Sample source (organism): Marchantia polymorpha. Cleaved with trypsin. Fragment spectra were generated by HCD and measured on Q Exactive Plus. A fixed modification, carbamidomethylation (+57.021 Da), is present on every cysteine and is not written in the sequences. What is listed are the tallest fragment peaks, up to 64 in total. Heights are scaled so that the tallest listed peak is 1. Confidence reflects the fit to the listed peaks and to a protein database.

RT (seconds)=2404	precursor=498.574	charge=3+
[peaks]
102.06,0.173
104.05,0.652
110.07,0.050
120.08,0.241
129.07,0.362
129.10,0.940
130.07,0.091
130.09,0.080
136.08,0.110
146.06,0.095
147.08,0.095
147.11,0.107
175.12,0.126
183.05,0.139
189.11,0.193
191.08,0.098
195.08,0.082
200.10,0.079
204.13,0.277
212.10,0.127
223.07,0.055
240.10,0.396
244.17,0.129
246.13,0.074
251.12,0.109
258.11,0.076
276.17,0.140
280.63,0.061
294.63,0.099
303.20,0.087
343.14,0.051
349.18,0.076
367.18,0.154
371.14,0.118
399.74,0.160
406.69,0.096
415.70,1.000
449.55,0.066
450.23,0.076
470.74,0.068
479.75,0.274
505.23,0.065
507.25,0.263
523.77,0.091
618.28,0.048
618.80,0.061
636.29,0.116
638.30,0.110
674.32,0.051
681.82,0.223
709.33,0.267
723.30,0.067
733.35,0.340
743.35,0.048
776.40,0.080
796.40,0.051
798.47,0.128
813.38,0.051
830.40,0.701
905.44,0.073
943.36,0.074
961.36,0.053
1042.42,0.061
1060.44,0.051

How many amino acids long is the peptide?
Residues: 13.

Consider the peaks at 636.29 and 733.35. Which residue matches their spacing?
The residue matching the gap of 97.06 is proline (P), residue mass 97.05.

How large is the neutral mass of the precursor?
1492.700 Da. Working: subtract the proton mass 1.00728 from the m/z, then multiply by 3.

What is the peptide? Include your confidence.
EQMFKPPEGTSSR, 99%

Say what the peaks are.
a1 at 102.06 | Imm-M at 104.05 | Imm-F at 120.08 | y1 at 175.12 | b2-H2O at 240.10 | b2 at 258.11 | internal FK at 276.17 | y3 at 349.18 | y7^2+ at 367.18 | b3-H2O at 371.14 | y8-H2O^2+ at 406.69 | y8^2+ at 415.70 | y4 at 450.23 | y9-H2O^2+ at 470.74 | y9^2+ at 479.75 | y5 at 507.25 | y6-H2O at 618.28 | y11^2+ at 618.80 | y6 at 636.29 | y12-NH3^2+ at 674.32 | y7 at 733.35 | b6-H2O at 743.35 | y8-NH3 at 813.38 | y8 at 830.40